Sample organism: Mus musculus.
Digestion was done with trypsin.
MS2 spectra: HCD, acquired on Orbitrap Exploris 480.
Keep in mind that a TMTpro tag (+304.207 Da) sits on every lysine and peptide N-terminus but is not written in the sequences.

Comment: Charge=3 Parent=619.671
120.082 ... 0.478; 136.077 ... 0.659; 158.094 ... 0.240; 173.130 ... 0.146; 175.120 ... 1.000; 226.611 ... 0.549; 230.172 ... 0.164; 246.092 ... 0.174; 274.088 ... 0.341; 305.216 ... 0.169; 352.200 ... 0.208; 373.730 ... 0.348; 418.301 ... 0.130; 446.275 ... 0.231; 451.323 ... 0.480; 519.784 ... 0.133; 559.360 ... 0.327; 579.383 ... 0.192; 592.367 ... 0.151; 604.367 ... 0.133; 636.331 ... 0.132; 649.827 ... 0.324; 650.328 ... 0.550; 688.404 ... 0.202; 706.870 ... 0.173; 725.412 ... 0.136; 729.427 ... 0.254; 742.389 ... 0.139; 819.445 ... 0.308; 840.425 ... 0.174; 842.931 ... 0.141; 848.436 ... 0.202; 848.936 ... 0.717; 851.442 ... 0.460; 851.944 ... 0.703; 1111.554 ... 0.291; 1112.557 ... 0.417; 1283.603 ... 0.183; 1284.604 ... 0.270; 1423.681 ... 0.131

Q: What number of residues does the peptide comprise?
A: 13 residues.

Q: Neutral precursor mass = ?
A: 1855.991 Da, i.e. (m/z − 1.00728) × 3.

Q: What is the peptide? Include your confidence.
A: IRGDYEMEIASLR (prob. 99%)

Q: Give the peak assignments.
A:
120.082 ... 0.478 [unknown]; 136.077 ... 0.659 [Imm-Y]; 158.094 ... 0.240 [y1-NH3]; 173.130 ... 0.146 [unknown]; 175.120 ... 1.000 [y1]; 226.611 ... 0.549 [unknown]; 230.172 ... 0.164 [unknown]; 246.092 ... 0.174 [unknown]; 274.088 ... 0.341 [unknown]; 305.216 ... 0.169 [cleaved tag]; 352.200 ... 0.208 [unknown]; 373.730 ... 0.348 [b4^2]; 418.301 ... 0.130 [b1]; 446.275 ... 0.231 [y4]; 451.323 ... 0.480 [unknown]; 519.784 ... 0.133 [b6^2]; 559.360 ... 0.327 [y5]; 579.383 ... 0.192 [unknown]; 592.367 ... 0.151 [unknown]; 604.367 ... 0.133 [unknown]; 636.331 ... 0.132 [unknown]; 649.827 ... 0.324 [b8^2]; 650.328 ... 0.550 [unknown]; 688.404 ... 0.202 [y6]; 706.870 ... 0.173 [unknown]; 725.412 ... 0.136 [unknown]; 729.427 ... 0.254 [b4-NH3]; 742.389 ... 0.139 [unknown]; 819.445 ... 0.308 [y7]; 840.425 ... 0.174 [unknown]; 842.931 ... 0.141 [unknown]; 848.436 ... 0.202 [unknown]; 848.936 ... 0.717 [unknown]; 851.442 ... 0.460 [unknown]; 851.944 ... 0.703 [unknown]; 1111.554 ... 0.291 [y9]; 1112.557 ... 0.417 [unknown]; 1283.603 ... 0.183 [y11]; 1284.604 ... 0.270 [y11 13C]; 1423.681 ... 0.131 [unknown]

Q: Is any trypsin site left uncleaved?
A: Yes, 1: after R2.

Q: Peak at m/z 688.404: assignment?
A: The m/z 688.404 peak is y6, meaning the last 6 residues (EIASLR), charge 1+.